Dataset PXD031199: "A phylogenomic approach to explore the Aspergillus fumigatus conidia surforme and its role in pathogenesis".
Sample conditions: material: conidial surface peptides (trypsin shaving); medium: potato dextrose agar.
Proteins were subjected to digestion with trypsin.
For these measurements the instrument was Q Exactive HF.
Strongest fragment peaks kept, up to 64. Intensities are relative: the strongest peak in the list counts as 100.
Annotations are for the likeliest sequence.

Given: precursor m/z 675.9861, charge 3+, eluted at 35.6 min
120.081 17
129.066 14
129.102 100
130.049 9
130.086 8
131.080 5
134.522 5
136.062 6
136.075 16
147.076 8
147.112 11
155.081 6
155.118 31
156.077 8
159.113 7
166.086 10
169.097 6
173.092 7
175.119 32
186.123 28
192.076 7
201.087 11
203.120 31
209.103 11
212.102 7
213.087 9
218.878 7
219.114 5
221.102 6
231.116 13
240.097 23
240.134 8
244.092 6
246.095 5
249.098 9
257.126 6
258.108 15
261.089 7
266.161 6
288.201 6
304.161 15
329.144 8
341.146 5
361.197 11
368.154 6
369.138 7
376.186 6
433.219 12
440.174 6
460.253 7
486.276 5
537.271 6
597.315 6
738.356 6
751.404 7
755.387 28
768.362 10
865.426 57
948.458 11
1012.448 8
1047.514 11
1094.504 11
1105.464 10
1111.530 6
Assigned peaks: [(175.119, "y1 +R"), (460.253, "y4 +AVD"), (597.315, "y5 +H"), (768.362, "y7 +GN"), (865.426, "y8 +P"), (433.219, "y8++"), (1012.448, "y9 +M(ox)"), (1111.530, "y10 +V"), (231.116, "b2 +VM"), (948.458, "y9-CH4SO"), (1094.504, "y10-NH3"), (203.120, "a2"), (329.144, "internal QEA")]
Candidate sequences:
1. VMEQQEAVVM(ox)PGNHAVDR (good, 90%)
Molecular formula: C83H136N26O29S2 | Calculated mass: 2024.9408 Da | Mass error: -2.1 ppm | Order not fixed by the main ion series: V1-M2, E3-V8, G12-N13, A15-D17